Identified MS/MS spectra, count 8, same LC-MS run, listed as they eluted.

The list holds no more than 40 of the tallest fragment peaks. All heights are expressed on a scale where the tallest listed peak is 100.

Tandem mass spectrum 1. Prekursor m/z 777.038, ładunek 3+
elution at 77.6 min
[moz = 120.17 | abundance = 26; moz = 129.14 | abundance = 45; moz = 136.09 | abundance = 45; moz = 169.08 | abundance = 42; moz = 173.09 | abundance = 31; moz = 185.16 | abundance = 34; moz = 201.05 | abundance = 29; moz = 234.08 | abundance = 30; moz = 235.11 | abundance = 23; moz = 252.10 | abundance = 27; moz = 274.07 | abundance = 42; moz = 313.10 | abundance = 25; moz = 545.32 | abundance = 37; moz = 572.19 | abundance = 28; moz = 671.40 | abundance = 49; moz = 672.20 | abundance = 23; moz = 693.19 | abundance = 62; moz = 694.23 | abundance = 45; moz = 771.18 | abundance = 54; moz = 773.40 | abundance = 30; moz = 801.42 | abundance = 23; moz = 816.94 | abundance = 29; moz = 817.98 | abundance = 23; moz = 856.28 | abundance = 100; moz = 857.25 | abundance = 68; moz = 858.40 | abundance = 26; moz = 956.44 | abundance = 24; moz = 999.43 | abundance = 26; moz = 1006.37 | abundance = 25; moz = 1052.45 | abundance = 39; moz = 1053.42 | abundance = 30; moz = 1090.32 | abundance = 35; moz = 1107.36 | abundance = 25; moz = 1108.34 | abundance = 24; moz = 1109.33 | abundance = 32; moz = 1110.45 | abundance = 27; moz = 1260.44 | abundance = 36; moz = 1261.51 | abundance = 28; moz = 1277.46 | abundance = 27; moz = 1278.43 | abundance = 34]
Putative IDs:
* QGFSTREEGDLGPVYGFQWR	highly likely
Modifications: none
Bond coverage: 6 of 19
Protein's organism: Xenopus laevis
Peak assignments: 856.28: y(6), 857.25: y(6) isotope, 693.19: y(5), 771.18: precursor-H2O(3+), 136.09: immonium Y, 1052.45: y(8), 545.32: b(10)-H2O(2+), 1109.33: y(9), 1053.42: y(8) isotope, 1110.45: y(9) isotope, 1277.46: b(12), 999.43: y(17)(2+), 120.17: immonium F, 1107.36: b(10)

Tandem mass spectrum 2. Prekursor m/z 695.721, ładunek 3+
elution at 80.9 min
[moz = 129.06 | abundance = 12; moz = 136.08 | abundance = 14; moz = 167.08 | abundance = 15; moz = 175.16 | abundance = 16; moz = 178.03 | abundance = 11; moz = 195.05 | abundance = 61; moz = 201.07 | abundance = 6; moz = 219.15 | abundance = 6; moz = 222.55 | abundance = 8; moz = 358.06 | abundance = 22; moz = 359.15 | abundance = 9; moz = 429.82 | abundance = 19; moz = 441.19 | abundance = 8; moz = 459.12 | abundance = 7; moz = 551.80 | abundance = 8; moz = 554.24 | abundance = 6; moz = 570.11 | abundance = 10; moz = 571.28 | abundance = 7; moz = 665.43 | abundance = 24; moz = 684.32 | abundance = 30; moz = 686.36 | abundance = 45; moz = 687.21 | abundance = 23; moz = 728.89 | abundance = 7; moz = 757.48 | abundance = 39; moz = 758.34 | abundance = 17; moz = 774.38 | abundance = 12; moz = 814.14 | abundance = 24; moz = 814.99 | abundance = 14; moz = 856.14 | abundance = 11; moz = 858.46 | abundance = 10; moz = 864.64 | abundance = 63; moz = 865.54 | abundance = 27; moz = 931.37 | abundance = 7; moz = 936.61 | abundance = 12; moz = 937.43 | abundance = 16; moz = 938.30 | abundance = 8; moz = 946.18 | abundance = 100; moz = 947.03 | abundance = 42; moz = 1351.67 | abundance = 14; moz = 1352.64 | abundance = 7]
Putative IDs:
* GHYTIGKELIDSVLDRIR	highly likely
Modifications: none
Bond coverage: 7 of 17
Protein's organism: Xenopus laevis
Peak assignments: 946.18: y(16)(2+), 864.64: y(15)(2+), 195.05: b(2), 757.48: b(7) or y(13)(2+), 814.14: y(14)(2+), 358.06: b(3), 429.82: y(7)(2+), 175.16: y(1), 167.08: a(2), 136.08: immonium Y, 858.46: y(7), 222.55: y(3)(2+), 441.19: b(4)-H2O, 459.12: b(4), 728.89: y(12)(2+), 554.24: b(5)-H2O

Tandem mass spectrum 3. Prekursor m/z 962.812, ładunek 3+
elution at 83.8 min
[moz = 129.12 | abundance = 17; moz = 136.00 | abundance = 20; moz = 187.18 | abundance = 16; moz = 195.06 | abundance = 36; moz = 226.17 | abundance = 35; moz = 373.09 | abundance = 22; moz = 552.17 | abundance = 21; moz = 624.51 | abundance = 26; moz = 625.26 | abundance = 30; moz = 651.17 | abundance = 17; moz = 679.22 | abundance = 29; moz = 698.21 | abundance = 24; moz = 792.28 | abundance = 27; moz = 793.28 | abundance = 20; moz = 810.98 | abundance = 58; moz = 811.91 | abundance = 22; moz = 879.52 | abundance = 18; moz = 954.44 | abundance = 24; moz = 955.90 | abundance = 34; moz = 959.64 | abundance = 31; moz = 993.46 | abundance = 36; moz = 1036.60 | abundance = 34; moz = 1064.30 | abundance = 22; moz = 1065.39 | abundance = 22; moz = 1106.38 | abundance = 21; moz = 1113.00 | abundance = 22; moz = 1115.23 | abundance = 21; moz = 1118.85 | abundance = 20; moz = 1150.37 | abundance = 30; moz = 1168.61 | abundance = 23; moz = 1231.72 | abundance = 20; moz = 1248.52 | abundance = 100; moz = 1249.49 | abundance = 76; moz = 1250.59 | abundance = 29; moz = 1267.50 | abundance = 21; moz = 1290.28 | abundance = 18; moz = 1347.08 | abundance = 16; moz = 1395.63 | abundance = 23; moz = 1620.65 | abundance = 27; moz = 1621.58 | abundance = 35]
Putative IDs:
* GHNGWVTQIATTPQFPDMILSSSRDK	highly likely
Modifications: none
Bond coverage: 11 of 25
Peak assignments: 1248.52: y(11), 1249.49: y(11) isotope, 810.98: y(14)(2+), 993.46: b(9), 195.06: b(2), 1036.60: y(9), 679.22: y(6), 1620.65: y(14), 792.28: y(7), 698.21: y(12)(2+), 1395.63: y(12), 1064.30: b(10), 552.17: b(5), 1118.85: y(20)(2+), 129.12: y(1)-H2O, 651.17: b(6), 1347.08: y(24)(2+)

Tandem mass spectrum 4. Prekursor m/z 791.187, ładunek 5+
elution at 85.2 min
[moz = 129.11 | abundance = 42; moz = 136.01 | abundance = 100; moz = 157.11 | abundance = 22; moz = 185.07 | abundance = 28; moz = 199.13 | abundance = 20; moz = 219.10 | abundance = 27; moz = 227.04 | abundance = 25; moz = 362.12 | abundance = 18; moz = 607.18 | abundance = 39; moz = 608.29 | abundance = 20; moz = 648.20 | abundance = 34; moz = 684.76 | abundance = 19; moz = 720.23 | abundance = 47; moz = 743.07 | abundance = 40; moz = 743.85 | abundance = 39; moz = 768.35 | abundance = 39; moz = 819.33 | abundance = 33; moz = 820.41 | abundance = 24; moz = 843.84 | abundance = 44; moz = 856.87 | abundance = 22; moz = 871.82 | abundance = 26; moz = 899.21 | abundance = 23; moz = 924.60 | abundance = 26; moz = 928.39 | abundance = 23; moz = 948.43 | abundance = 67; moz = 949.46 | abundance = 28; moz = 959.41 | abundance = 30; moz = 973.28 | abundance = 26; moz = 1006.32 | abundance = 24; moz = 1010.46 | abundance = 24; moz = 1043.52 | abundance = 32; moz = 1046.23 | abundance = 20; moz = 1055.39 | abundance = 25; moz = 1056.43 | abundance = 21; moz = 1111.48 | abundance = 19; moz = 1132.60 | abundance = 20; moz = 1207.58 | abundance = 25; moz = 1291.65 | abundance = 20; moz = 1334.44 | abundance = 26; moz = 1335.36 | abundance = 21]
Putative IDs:
* LALQLHPDRNPDDPNAQDKFQDLGAAYEVLSDEEK	highly likely
Modifications: none
Bond coverage: 10 of 34
Peak assignments: 136.01: immonium Y, 948.43: y(8), 720.23: y(6), 843.84: b(22)(3+), 129.11: y(1)-H2O, 607.18: y(5), 648.20: y(17)(3+), 819.33: y(7), 185.07: b(2), 949.46: y(8) isotope, 1207.58: b(21)(2+), 1006.32: b(18)(2+), 157.11: a(2), 608.29: y(5) isotope, 1291.65: y(23)(2+), 1111.48: y(9)

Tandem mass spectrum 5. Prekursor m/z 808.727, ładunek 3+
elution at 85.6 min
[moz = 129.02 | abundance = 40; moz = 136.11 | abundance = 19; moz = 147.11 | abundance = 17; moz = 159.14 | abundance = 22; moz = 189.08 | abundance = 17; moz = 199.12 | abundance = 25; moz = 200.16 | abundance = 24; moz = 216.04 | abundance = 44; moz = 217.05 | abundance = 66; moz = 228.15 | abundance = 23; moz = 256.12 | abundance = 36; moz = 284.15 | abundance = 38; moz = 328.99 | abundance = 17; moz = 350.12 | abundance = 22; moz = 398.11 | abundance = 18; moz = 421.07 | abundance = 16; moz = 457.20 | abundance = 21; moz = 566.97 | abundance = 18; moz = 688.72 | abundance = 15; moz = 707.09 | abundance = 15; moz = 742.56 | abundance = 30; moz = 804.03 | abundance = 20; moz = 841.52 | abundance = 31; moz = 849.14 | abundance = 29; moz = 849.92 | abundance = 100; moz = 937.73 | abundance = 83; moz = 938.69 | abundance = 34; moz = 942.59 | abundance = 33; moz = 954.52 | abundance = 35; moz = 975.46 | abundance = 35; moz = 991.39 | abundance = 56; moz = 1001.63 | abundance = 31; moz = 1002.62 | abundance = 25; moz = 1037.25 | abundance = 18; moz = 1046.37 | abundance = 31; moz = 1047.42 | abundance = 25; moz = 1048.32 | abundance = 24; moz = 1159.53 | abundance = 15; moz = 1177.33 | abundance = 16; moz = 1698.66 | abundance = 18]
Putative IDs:
* SELNPWPEYINQRLEMYNK	highly likely
Modifications: none
Bond coverage: 5 of 18
Peak assignments: 849.92: y(13)(2+), 217.05: b(2), 991.39: y(15)(2+), 129.02: y(1)-H2O, 942.59: y(14)(2+), 199.12: b(2)-H2O, 159.14: immonium W, 136.11: immonium Y, 566.97: y(13)(3+), 147.11: y(1), 189.08: a(2)

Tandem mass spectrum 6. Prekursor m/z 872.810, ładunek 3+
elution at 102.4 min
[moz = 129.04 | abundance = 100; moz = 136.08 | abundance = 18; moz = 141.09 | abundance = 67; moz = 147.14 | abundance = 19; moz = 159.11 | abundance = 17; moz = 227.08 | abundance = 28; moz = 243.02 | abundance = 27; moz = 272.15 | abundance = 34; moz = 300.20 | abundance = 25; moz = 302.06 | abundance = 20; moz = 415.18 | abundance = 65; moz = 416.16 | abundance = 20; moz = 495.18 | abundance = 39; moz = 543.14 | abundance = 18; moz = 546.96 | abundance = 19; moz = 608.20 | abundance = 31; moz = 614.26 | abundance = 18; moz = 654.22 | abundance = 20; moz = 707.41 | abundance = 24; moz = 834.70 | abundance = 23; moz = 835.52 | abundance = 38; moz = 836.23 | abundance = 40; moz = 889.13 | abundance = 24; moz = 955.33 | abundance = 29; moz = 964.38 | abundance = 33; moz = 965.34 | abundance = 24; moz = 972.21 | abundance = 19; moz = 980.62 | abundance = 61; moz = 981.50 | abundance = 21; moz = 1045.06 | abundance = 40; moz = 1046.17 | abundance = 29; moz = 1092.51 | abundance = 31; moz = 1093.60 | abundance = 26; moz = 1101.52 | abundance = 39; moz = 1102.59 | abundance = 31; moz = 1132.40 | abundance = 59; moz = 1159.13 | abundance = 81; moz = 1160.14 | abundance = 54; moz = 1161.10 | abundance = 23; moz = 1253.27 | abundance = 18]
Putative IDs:
* IWDLEGKIIVDELKQEVISSSSK	almost certain
Modifications: none
Bond coverage: 12 of 22
Peak assignments: 129.04: y(1)-H2O, 1159.13: y(21)(2+), 415.18: b(3), 980.62: y(18)(2+), 1045.06: y(19)(2+), 836.23: y(8), 495.18: y(5), 1101.52: y(20)(2+), 835.52: y(22)(3+), 272.15: a(2), 964.38: y(9), 608.20: y(6), 1092.51: y(10), 955.33: b(8) or b(16)(2+), 1093.60: y(10) isotope, 300.20: b(2), 965.34: y(9) isotope, 707.41: y(7), 416.16: b(3) isotope, 654.22: y(18)(3+), 546.96: y(10)(2+), 147.14: y(1), 159.11: immonium W

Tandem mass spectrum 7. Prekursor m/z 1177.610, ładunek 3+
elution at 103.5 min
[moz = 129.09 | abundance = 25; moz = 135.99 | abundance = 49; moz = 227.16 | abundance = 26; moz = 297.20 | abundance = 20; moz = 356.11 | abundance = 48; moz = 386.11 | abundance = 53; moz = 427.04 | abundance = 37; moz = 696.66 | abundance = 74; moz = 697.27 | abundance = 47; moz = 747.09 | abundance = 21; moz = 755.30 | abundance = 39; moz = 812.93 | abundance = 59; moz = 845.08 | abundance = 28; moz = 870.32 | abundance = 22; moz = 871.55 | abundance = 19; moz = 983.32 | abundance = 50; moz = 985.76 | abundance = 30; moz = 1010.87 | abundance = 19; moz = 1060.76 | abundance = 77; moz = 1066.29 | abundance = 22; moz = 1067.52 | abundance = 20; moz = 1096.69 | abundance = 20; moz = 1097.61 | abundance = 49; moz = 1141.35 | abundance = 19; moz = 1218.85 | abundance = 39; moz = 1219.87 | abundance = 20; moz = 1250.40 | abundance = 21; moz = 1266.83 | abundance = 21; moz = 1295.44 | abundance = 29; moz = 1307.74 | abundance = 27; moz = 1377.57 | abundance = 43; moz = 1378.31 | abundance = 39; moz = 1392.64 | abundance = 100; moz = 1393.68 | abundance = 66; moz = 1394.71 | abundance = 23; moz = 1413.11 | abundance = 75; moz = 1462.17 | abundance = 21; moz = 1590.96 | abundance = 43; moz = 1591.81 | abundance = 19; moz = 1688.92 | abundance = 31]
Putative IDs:
* MGYPEEAPYDAIHVGAAAPVVPQALIDQLKPGGR	highly likely
Modifications: none
Bond coverage: 12 of 33
Peak assignments: 1392.64: y(13), 1060.76: y(31)(3+), 1413.11: y(28)(2+), 696.66: y(13)(2+), 1393.68: y(13) isotope, 386.11: y(4), 983.32: y(9), 1097.61: y(22)(2+), 135.99: immonium Y, 1590.96: y(15), 1377.57: y(27)(2+), 755.30: y(7), 1295.44: y(12), 870.32: y(8), 1096.69: y(10), 1591.81: y(15) isotope

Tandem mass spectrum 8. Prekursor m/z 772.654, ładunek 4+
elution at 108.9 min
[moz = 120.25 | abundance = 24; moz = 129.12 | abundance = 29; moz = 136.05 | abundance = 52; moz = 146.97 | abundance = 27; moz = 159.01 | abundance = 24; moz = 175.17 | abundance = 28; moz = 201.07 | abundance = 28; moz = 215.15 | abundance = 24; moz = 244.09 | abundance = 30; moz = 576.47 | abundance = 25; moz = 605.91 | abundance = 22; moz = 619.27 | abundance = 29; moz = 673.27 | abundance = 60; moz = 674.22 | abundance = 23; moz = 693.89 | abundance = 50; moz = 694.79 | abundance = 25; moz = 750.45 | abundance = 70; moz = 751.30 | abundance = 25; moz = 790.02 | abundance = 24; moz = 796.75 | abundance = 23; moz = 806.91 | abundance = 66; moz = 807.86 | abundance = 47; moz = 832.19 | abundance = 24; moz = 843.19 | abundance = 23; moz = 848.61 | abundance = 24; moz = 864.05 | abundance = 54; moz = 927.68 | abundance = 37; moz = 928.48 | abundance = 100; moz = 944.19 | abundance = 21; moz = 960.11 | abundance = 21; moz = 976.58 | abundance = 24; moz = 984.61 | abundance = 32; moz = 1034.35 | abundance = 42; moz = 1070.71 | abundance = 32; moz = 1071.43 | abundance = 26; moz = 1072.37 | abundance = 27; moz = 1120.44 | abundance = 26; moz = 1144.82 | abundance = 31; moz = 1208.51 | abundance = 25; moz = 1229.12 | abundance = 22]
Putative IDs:
* AGDREVQRTMLELLNQLDGFQPTTQVK	almost certain
Modifications: none
Bond coverage: 12 of 26
Peak assignments: 750.45: b(13)(2+), 806.91: b(14)(2+), 673.27: y(6), 864.05: b(15)(2+), 693.89: b(12)(2+), 927.68: b(16)(2+), 1070.71: b(19)(2+), 984.61: b(17)(2+), 244.09: b(3), 129.12: b(2) or y(1)-H2O, 619.27: b(16)(3+), 201.07: b(4)(2+), 146.97: y(1), 1120.44: y(10), 576.47: y(5), 1208.51: b(21)(2+), 120.25: immonium F, 674.22: y(6) isotope

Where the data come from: Material from Xenopus laevis was analysed. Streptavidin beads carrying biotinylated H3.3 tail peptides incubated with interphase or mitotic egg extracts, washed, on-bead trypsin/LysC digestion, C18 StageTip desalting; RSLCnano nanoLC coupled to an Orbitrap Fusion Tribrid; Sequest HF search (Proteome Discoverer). Conditions of this sample: material: egg extract; extract: biotinylated H3.3 N-terminal tail peptide pull-down, streptavidin beads. The digest was prepared with trypsin. Fragmentation technique: HCD. Low-resolution MS/MS; allow 0.5 m/z on fragment masses.